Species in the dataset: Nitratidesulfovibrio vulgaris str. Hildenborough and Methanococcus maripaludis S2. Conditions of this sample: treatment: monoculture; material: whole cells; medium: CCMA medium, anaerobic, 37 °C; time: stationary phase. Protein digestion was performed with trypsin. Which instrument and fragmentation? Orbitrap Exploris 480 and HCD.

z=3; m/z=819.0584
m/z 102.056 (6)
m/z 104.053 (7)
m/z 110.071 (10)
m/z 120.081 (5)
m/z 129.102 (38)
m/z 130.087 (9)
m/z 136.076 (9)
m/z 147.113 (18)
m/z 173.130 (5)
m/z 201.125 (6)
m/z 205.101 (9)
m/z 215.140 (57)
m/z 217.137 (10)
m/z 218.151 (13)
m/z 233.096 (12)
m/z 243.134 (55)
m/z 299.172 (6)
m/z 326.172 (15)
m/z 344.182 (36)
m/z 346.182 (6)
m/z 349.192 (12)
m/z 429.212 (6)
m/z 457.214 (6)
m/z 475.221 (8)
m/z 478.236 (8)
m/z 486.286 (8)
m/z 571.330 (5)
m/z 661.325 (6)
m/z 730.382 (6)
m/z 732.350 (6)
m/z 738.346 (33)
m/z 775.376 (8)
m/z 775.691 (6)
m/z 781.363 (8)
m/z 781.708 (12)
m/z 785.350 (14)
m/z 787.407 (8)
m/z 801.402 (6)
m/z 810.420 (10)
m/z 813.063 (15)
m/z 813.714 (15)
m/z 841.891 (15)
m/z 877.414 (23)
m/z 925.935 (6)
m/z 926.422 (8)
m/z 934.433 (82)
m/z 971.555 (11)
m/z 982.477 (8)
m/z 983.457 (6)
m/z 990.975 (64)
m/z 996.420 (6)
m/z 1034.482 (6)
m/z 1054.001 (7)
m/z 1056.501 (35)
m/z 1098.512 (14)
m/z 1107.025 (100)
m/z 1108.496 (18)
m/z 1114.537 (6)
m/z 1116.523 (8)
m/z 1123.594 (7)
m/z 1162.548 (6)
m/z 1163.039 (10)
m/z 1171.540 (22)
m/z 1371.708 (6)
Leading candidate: LETMINAISKRSDEEMEEMAK
Certainty: confident, 99%
Other contenders: nothing close
Modifications: none | Elemental formula: C100H171N27O38S3 | Calculated mass: 2454.1440 Da | Error: +3.8 ppm | Matched intensity: 77% | Bonds covered: 13 of 20 | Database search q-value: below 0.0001 | Protein: ABC transporter ATP-binding protein (MMP1168, Q6LY25) | Protein positions: 95-115 | Organism: Methanococcus maripaludis | Neutral mass: 2454.153 Da | Order not fixed by the main ion series: S9-D13, E14-E17
Interpreted peaks: y1+ = 147.11; y2+ = 218.15; y3+ = 349.19; y4+ = 478.24; y13++ = 785.35; y14++ = 841.89; y15++ = 877.41; y16++ = 934.43; y17++ = 990.98; y18++ = 1056.50; y19++ = 1107.03; y19+++ = 738.35; y20++ = 1171.54; y20+++ = 781.36; b2+ = 243.13; b3+ = 344.18; b4+ = 475.22; b13++ = 730.38; b18++ = 1054.00; y1-H2O+ = 129.10; y1-NH3+ = 130.09; y2-NH3+ = 201.13; y19-NH3++ = 1098.51; y20-H2O++ = 1162.55; y20-NH3++ = 1163.04; b3-H2O+ = 326.17; b4-H2O+ = 457.21; a2+ = 215.14; precursor-H2O+++ = 813.06; int(TM-CO) = 205.10; int(TM) = 233.10; int(INA) = 299.17; int(TMI) = 346.18; immonium E = 102.06; immonium M = 104.05